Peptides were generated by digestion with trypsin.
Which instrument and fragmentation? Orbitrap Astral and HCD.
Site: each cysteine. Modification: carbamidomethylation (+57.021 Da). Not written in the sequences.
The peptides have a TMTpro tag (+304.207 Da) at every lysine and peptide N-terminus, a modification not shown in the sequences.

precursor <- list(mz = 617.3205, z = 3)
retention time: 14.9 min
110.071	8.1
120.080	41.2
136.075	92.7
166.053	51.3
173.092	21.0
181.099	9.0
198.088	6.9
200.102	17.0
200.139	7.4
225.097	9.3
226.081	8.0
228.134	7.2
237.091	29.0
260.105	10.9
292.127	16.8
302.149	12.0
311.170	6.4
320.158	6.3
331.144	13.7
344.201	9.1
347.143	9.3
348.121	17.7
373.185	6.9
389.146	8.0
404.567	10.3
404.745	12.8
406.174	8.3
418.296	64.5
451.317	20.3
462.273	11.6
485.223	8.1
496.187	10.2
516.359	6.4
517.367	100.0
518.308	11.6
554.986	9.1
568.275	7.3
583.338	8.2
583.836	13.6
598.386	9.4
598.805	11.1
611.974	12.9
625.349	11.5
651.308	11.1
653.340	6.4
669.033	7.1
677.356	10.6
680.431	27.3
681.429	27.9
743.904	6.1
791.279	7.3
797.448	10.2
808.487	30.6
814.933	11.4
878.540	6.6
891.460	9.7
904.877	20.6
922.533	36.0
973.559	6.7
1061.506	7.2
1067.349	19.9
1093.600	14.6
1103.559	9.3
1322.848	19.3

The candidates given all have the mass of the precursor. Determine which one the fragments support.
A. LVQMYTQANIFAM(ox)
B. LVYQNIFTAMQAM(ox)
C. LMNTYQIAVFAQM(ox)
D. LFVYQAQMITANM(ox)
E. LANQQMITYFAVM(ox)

B = LVYQNIFTAMQAM(ox).

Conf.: secure, 99%
Fragment ions:
mz,ion
166.05,y1 +M(ox)
237.09,y2 +A
496.19,y4 +MQ
418.30,b1 +L
517.37,b2 +V
680.43,b3 +Y
808.49,b4 +Q
922.53,b5 +N
173.09,y2-CH4SO
348.12,y3-NH3
200.10,internal-QA
200.14,internal-NI-CO
228.13,internal-NI
260.11,internal-MQ
292.13,internal-YQ
302.15,internal-FTA-H2O
320.16,internal-FTA
331.14,internal-AMQ
406.17,internal-YQN
120.08,F immonium
136.08,Y immonium